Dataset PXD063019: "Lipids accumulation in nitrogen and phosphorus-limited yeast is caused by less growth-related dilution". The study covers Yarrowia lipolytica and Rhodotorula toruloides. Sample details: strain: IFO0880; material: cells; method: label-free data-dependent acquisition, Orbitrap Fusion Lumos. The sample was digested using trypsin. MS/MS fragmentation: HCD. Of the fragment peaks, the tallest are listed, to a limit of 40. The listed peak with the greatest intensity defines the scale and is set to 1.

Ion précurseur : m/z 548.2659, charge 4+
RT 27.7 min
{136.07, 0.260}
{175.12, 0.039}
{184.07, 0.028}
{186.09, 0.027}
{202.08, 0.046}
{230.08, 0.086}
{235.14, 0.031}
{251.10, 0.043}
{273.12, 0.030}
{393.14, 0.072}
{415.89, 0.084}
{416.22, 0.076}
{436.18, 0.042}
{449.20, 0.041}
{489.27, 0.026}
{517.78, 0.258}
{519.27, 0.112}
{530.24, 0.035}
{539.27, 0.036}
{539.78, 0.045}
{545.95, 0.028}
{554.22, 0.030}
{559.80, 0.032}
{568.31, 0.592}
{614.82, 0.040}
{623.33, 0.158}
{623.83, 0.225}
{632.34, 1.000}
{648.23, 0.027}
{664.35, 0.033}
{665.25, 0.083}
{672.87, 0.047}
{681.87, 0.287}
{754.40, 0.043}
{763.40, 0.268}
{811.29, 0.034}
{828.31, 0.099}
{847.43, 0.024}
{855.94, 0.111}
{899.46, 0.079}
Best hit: NDYSGQYVQTGGRPQNHLR
Posterior probability: 0.99
Runners-up: none
PTMs: none
Chemical formula: C92H140N32O31
Precursor mass error: -0.8 ppm
Explained intensity: 87%
Cleavages seen: 10 of 18
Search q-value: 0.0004
Precursor neutral mass: 2189.034 Da
Residues the ladder does not order: N1-D2, G5-Q6, G12-L18
Marked peaks:
136.07 → imm. Y
175.12 → y(1)
186.09 → int. GQ
202.08 → a(2)
230.08 → b(2)
251.10 → int. YS
273.12 → int. SGQ
393.14 → b(3)
436.18 → int. YSGQ
489.27 → y(8)^2
517.78 → y(9)^2
559.80 → y(10)-17^2
568.31 → y(10)^2
623.33 → y(11)-18^2
623.83 → y(11)-17^2
632.34 → y(11)^2
648.23 → b(6)-17
665.25 → b(6)
672.87 → y(12)-18^2
681.87 → y(12)^2
754.40 → y(13)-18^2
763.40 → y(13)^2
811.29 → b(7)-17
828.31 → b(7)
847.43 → y(15)-17^2
855.94 → y(15)^2
899.46 → y(16)^2